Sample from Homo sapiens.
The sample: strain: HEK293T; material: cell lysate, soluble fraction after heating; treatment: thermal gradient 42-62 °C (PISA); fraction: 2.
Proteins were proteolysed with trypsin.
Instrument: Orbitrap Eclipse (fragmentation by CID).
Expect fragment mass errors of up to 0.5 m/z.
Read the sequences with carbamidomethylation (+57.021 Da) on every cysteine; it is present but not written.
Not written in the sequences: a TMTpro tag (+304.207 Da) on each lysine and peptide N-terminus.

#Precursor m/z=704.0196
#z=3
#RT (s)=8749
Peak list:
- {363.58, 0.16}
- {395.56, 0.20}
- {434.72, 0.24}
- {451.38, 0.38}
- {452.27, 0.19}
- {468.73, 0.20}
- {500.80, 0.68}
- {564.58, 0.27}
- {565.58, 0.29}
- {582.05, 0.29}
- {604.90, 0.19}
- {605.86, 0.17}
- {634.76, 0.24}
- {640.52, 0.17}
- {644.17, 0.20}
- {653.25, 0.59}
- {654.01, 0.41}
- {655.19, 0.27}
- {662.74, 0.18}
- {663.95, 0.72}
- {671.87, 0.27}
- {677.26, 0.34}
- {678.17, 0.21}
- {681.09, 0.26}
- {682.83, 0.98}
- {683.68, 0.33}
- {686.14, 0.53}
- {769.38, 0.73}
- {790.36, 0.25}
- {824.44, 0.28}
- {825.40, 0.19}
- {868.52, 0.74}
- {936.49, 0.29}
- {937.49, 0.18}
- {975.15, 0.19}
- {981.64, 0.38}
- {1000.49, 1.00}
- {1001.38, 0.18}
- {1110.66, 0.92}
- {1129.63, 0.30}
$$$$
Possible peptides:
#1 GMFEVLEPLHAMM(+15.99)ER (strong)
#2 GMFEVLEPLHAM(+15.99)MER (very weak)
Too few site-determining ions to place the modification firmly.
Modifications: oxidation on M13
Theoretical neutral mass: 2109.0382 Da
Matched intensity: 47%
Bond coverage: 9 of 14
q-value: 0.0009
Protein match: Serine/threonine-protein kinase mTOR (MTOR, P42345)
Position in protein: 2046-2060
Neutral mass: 2109.037 Da
Peak assignments, assuming the first:
451.38	y3
500.80	y8^2+
565.58	y9^2+
582.05	y4
640.52	b3
653.25	y5
769.38	b4
790.36	y6
868.52	b5
981.64	b6
1000.49	y8
1001.38	y8 isotope
1110.66	b7
1129.63	y9